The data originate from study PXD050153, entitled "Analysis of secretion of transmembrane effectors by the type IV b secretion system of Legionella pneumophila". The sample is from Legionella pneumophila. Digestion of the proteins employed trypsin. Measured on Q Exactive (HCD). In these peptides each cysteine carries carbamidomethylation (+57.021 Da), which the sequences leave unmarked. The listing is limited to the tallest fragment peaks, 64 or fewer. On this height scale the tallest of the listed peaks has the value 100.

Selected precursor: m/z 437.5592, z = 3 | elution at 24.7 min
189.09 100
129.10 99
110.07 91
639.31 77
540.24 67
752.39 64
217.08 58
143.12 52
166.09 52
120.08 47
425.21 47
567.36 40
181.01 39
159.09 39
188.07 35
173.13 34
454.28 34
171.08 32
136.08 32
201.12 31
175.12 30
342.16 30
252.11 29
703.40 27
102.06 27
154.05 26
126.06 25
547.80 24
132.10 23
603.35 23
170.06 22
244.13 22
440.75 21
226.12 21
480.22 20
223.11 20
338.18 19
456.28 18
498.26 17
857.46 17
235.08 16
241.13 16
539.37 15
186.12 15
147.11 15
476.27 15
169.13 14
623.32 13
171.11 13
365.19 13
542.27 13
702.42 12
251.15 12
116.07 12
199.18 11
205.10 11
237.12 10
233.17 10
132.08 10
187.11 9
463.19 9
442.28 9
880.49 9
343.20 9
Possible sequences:
  SEVDKLVDSYR, very strong
Chemical formula: C56H91N15O21
Matched intensity: 34%
Observed mass: 1309.656 Da
Order not shown by the fragments: S1-E2
Ion assignments:
* 102.06 = immonium E
* 136.08 = immonium Y
* 175.12 = y1
* 189.09 = a2
* 217.08 = b2
* 338.18 = y2
* 343.20 = internal VDK
* 425.21 = y3
* 440.75 = y7^2
* 456.28 = internal VDKL
* 498.26 = y8^2
* 540.24 = y4
* 547.80 = y9^2
* 639.31 = y5
* 752.39 = y6
* 880.49 = y7